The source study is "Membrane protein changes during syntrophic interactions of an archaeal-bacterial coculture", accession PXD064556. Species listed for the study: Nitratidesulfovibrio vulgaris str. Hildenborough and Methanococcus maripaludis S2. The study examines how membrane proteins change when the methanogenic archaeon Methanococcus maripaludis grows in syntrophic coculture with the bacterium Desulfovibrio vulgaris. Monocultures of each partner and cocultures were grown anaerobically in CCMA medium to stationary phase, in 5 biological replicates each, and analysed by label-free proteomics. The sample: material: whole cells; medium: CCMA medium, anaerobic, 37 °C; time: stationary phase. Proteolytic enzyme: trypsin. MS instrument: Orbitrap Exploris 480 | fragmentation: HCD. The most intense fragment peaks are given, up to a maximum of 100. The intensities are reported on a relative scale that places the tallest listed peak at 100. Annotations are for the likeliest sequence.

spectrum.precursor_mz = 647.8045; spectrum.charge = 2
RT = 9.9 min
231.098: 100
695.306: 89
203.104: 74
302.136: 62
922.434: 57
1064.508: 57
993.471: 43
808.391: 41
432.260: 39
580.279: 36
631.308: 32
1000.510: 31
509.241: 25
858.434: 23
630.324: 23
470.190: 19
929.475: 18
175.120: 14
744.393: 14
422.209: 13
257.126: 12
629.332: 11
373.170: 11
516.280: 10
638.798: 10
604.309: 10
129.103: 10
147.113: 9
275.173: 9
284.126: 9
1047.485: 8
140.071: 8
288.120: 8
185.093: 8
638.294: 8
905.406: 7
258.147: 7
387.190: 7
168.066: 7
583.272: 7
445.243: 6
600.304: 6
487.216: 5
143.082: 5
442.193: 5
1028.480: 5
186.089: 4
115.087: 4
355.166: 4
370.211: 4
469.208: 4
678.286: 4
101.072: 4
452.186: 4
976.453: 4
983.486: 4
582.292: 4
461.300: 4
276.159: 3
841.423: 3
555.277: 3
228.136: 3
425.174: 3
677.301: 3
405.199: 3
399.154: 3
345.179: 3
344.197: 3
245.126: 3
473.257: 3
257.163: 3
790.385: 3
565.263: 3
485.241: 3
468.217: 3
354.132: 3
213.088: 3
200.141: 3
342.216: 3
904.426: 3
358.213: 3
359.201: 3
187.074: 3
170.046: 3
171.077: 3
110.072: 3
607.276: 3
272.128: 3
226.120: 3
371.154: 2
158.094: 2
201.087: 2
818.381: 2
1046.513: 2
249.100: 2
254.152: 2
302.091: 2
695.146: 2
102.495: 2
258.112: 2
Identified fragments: 147.11 = y_1; 275.17 = y_2; 422.21 = y_3; 509.24 = y_4; 580.28 = y_5; 695.31 = y_6; 808.39 = y_7; 922.43 = y_8; 993.47 = y_9; 1064.51 = y_10; 231.10 = b_2; 302.14 = b_3; 373.17 = b_4; 487.22 = b_5; 600.30 = b_6; 129.10 = y_1-H2O; 257.16 = y_2-H2O; 258.15 = y_2-NH3; 358.21 = y_3-CH4SO; 445.24 = y_4-CH4SO; 516.28 = y_5-CH4SO; 631.31 = y_6-CH4SO; 677.30 = y_6-H2O; 678.29 = y_6-NH3; 744.39 = y_7-CH4SO; 790.39 = y_7-H2O; 858.43 = y_8-CH4SO; 904.43 = y_8-H2O; 905.41 = y_8-NH3; 929.48 = y_9-CH4SO; 976.45 = y_9-NH3; 1000.51 = y_10-CH4SO; 1047.49 = y_10-NH3; 213.09 = b_2-H2O; 284.13 = b_3-H2O; 355.17 = b_4-H2O; 469.21 = b_5-H2O; 470.19 = b_5-NH3; 582.29 = b_6-H2O; 583.27 = b_6-NH3; 203.10 = a_2; 345.18 = a_4; 638.80 = p-H2O 2+; 115.09 = int. AA-CO; 143.08 = int. AA; 158.09 = int. AN-CO; 186.09 = int. AN; 187.07 = int. DA; 200.14 = int. NL-CO; 201.09 = int. EA; 228.14 = int. NL; 257.13 = int. AAN; 272.13 = int. EAA; 370.21 = int. AANL; 387.19 = int. LDAS; 101.07 = imm(Q)
Putative IDs: {"TEAANLDASM[Oxidation]QK": "99%"}
Share of listed intensity explained: 80%
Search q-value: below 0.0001
Source protein: Zinc resistance-associated protein homolog (DVU_3384, Q725P0)
Location: 111-122
Species: Nitratidesulfovibrio vulgaris
Measured neutral mass: 1293.594 Da
Stretches of unproven order: T1-E2